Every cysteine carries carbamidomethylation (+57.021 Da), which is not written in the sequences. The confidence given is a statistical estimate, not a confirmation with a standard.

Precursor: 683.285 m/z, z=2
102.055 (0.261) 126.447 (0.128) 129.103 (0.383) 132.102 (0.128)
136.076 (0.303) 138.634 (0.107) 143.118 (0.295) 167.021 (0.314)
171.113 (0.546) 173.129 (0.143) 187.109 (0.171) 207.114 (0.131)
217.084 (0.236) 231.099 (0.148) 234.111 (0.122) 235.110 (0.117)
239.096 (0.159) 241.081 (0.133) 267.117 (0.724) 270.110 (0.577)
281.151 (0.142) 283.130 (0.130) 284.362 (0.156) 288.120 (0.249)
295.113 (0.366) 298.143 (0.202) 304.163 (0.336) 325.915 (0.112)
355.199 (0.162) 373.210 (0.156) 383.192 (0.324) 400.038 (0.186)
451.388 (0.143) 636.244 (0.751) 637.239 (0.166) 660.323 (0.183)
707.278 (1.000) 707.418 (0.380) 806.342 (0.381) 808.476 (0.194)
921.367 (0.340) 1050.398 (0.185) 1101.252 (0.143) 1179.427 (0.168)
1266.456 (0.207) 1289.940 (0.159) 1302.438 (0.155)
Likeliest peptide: VSEEDVAGCDER
Certainty: 99%
Other possibilities: n/a
Modified residues: only the fixed ones | Calculated mass: 1364.5514 Da | Bonds covered: 7 of 11 | From protein: S1 motif domain-containing protein (AXG93_3384s1210, A0A176WEU9) | Species: Marchantia polymorpha | Precursor neutral mass: 1364.555 Da
Peak annotations: immonium E at 102.055 | b2 at 187.109 | b3-H2O at 298.143 | y2 at 304.163 | y5 at 636.244 | y6 at 707.278 | y7 at 806.342 | y8 at 921.367 | y9 at 1050.398

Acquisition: Source organism: Marchantia polymorpha. The study sets up miniTurbo-based proximity biotin labelling in the liverwort Marchantia polymorpha, using the plasma membrane SNARE proteins MpSYP12A and MpSYP13B as baits. Streptavidin pulldowns are compared with a Myc co-immunoprecipitation approach to identify candidate interactors of each SNARE. Proteins were proteolysed with trypsin. MS/MS on Q Exactive, fragmentation by HCD.